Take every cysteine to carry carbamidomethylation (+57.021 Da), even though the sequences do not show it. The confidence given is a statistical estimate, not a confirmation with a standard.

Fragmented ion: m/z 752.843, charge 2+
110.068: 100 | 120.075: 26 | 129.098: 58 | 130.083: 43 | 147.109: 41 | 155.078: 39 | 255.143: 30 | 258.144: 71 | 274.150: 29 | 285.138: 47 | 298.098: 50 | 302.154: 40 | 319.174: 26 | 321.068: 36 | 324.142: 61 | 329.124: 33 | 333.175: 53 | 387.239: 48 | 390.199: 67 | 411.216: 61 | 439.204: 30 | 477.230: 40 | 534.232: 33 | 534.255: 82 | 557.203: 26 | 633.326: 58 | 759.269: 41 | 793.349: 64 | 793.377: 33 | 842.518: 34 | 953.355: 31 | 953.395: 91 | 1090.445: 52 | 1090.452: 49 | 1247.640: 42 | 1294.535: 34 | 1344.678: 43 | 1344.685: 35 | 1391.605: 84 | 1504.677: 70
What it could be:
1. LPGFHCCVGSGGEK, 99%
PTMs: only the fixed ones
Calculated mass: 1503.6599 Da
Share of listed intensity explained: 54%
Cleavages seen: 10 of 13
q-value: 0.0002
Order not shown by the fragments: G3-F4, G12-K14
What each peak is:
110.068: 100 (Imm-H) | 120.075: 26 (n/a) | 129.098: 58 (n/a) | 130.083: 43 (n/a) | 147.109: 41 (n/a) | 155.078: 39 (n/a) | 255.143: 30 (n/a) | 258.144: 71 (y2-H2O) | 274.150: 29 (n/a) | 285.138: 47 (FH internal) | 298.098: 50 (HC internal) | 302.154: 40 (n/a) | 319.174: 26 (n/a) | 321.068: 36 (CC internal) | 324.142: 61 (n/a) | 329.124: 33 (n/a) | 333.175: 53 (y3) | 387.239: 48 (n/a) | 390.199: 67 (y4) | 411.216: 61 (n/a) | 439.204: 30 (n/a) | 477.230: 40 (y5) | 534.232: 33 (n/a) | 534.255: 82 (y6) | 557.203: 26 (n/a) | 633.326: 58 (y7) | 759.269: 41 (PGFHCC internal) | 793.349: 64 (y8) | 793.377: 33 (n/a) | 842.518: 34 (n/a) | 953.355: 31 (n/a) | 953.395: 91 (y9) | 1090.445: 52 (y10) | 1090.452: 49 (n/a) | 1247.640: 42 (n/a) | 1294.535: 34 (y12) | 1344.678: 43 (n/a) | 1344.685: 35 (n/a) | 1391.605: 84 (y13) | 1504.677: 70 (p)

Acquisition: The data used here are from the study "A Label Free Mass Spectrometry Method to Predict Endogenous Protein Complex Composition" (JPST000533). Sample source (organism): Arabidopsis thaliana. Protein correlation profiling of native soluble leaf extracts from Arabidopsis to predict the composition of endogenous protein complexes. RuBisCO-depleted cytosol-enriched extracts from two biological replicates were separated by size exclusion and ion exchange chromatography, and each fraction was analysed by label-free LC-MS/MS; elution profiles were clustered to predict complexes. Protease for the digest: trypsin.